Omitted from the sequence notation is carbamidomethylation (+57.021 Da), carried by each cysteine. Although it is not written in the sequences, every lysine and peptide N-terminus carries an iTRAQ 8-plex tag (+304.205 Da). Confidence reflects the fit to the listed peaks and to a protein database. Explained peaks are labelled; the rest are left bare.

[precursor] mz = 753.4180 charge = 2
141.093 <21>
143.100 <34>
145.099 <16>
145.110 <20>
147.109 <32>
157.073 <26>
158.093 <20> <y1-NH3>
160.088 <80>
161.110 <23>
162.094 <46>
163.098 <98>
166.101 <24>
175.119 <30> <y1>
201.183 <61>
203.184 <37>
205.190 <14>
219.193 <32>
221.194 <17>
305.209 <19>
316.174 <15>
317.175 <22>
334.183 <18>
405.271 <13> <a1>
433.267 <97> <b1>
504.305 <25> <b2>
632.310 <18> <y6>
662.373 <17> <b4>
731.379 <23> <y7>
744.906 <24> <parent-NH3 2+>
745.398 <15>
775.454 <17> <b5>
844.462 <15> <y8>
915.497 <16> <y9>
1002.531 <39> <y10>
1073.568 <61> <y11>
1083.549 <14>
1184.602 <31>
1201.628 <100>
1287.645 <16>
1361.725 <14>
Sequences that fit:
  QASAIVTNQGGR | 0.99
PTMs: only the fixed ones
Theoretical neutral mass: 1504.8265 Da
Precursor error: -3.3 ppm
Explained intensity: 33%
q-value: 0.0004
Protein match: Phosphoenolpyruvate synthase (MAE_02620, B0JM67)
Protein positions: 425-436
Residues the ladder does not order: T7-G11

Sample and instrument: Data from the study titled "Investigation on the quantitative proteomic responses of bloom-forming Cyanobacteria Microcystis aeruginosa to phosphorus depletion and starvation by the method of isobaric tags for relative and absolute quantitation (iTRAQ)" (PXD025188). Sample: Microcystis aeruginosa. Recorded for this sample: strain: FACHB-905; material: cells; medium: BG-11 with varied phosphorus; time: 7 days; mixed conditions: phosphorus 5.4 mg/L (2 replicates), 0.054 mg/L (3 replicates), 0 mg/L (3 replicates); fraction: SCX fraction 5. Proteins were subjected to digestion with trypsin. Run on Q Exactive HF, fragmented with HCD.